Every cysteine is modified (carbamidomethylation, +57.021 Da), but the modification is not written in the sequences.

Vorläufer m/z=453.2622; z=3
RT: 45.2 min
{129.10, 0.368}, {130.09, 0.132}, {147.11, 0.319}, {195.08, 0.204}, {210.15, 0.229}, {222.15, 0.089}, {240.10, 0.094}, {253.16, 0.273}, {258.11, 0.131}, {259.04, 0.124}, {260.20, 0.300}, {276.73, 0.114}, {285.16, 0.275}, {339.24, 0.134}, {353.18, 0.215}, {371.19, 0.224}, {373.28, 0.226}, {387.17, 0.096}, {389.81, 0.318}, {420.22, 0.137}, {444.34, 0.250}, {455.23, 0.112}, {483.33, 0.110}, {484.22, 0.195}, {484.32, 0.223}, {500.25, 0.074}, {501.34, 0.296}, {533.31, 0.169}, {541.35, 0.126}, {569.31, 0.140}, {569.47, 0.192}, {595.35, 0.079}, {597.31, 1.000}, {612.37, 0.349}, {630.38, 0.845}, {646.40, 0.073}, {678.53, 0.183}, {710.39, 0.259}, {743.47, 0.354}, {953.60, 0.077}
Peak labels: 147.11 = y1, 260.20 = y2, 373.28 = y3, 501.34 = y4, 630.38 = y5, 743.47 = y6, 953.60 = y8, 541.35 = y9²⁺, 129.10 = y1-H2O, 130.09 = y1-NH3, 483.33 = y4-H2O, 612.37 = y5-H2O, 387.17 = b3-H2O, 484.22 = b4-H2O, 597.31 = b5-H2O, 710.39 = b6-H2O, 420.22 = b7-H2O²⁺, 240.10 = internal EQ-H2O, 258.11 = internal EQ, 339.24 = internal KPL, 353.18 = internal LEQ-H2O, 371.19 = internal LEQ
Assignment: EM[+15.9949]KPLLEQLLK (confidence 0.90)
Precursor error: -2.9 ppm
Explained intensity: 66%
Backbone bonds with an ion: 8 of 10

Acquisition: The material is from Homo sapiens. Protein cleavage by trypsin. Tandem mass spectra were obtained by HCD.